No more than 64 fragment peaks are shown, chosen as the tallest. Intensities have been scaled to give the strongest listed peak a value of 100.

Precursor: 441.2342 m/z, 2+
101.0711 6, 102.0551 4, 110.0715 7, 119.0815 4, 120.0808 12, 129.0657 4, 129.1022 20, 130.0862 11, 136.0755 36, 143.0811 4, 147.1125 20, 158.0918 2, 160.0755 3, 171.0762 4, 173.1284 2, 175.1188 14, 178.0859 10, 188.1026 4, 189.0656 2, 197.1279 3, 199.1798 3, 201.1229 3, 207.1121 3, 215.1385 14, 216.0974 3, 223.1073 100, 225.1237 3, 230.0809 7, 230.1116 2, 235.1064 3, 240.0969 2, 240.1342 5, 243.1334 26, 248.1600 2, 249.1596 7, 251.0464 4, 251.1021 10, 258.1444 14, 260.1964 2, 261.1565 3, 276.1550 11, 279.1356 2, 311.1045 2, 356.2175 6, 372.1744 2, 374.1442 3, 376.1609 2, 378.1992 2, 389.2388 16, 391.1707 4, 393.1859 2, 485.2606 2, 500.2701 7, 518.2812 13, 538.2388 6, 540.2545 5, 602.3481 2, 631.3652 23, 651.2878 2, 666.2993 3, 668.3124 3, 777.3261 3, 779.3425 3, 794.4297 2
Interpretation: SYIELEK
Assignment confidence: 0.99
PTMs: none
Calculated monoisotopic mass: 880.4542 Da
Error: -0.4 ppm
Cleavages seen: 6 of 6
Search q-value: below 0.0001
Organism: Drosophila melanogaster
Precursor neutral mass: 880.454 Da
Peak annotations:
* 147.1125 = y1
* 276.1550 = y2
* 389.2388 = y3
* 518.2812 = y4
* 631.3652 = y5
* 794.4297 = y6
* 251.1021 = b2
* 129.1022 = y1-H2O
* 130.0862 = y1-NH3
* 258.1444 = y2-H2O
* 500.2701 = y4-H2O
* 223.1073 = a2
* 215.1385 = internal IE-CO
* 225.1237 = internal IE-H2O
* 243.1334 = internal IE
* 356.2175 = internal IEL
* 372.1744 = internal ELE
* 485.2606 = internal IELE
* 102.0551 = immonium E
* 136.0755 = immonium Y

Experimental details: organism=Drosophila melanogaster. Proteolysis: trypsin. The instrument was Q Exactive, and the fragmentation method was HCD.